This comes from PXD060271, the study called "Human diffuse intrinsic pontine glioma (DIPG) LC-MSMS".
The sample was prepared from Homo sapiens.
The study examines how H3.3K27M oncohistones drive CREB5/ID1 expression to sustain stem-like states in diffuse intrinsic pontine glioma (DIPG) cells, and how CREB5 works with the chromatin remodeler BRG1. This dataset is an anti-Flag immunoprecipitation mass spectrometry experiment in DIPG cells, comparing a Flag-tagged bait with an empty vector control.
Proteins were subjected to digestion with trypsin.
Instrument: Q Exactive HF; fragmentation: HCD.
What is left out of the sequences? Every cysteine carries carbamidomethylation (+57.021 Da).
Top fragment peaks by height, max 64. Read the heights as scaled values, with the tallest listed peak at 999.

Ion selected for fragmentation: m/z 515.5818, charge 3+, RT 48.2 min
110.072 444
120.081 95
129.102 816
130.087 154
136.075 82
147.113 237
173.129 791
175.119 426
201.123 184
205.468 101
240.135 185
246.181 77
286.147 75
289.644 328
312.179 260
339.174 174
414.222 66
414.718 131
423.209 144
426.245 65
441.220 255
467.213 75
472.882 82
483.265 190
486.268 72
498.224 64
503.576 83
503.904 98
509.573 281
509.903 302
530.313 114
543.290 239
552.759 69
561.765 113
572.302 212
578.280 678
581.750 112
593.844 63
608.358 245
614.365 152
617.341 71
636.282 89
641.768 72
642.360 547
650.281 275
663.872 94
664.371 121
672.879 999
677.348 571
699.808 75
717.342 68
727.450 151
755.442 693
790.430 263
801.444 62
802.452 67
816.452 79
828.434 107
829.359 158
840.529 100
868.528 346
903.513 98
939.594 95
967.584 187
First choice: ERHPGSFDVVHVK with a calcium ion in place of two protons (+37.947 Da) (unlocalised) [0.90]
Observed mass: 1543.724 Da
Assignments:
immonium H	110.072
immonium F	120.081
y1-H2O	129.102
y1-NH3	130.087
y1	147.113
y2	246.181
b2	286.147
b3	423.209
y7 2+	441.220
parent-H2O 3+	509.573
parent-NH3 3+	509.903
y10-H2O 2+	552.759
y10 2+	561.765
b10 2+	581.750
b11-NH3 2+	641.768
b11 2+	650.281
b12 2+	699.808